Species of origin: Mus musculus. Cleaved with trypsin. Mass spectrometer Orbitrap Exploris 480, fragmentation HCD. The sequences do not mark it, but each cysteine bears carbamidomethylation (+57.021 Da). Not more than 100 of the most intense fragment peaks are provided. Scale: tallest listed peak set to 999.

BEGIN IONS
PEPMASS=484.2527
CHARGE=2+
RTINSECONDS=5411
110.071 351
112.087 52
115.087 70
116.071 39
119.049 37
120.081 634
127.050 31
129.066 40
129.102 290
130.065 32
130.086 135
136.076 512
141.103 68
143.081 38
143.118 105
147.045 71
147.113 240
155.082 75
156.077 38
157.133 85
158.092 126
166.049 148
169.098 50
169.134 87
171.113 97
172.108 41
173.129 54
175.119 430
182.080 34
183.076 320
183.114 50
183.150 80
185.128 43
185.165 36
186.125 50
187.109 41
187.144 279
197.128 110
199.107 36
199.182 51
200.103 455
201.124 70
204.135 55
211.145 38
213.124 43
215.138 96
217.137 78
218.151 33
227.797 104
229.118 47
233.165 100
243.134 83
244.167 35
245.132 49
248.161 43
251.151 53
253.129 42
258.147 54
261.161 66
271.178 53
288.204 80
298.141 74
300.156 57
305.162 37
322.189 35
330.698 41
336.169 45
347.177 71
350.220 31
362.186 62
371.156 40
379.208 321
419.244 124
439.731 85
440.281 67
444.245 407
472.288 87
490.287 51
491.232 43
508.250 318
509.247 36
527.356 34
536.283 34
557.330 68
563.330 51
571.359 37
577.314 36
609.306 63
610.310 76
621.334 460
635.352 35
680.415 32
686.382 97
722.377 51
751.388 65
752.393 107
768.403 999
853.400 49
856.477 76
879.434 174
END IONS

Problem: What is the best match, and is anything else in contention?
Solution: AQFLEGFR
Reliability: firm, 99%

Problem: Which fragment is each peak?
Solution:
112.087 R-NH3 immonium
120.081 F immonium
158.092 y1-NH3
172.108 a2
175.119 y1
183.076 b2-NH3
200.103 b2
215.138 int LE-CO
233.165 int FL-CO
243.134 int LE
261.161 int FL
300.156 int LEG
305.162 y2-NH3
322.189 y2
362.186 y3-NH3
379.208 y3
439.731 y7-H2O 2+
508.250 y4
621.334 y5
768.403 y6
879.434 y7-NH3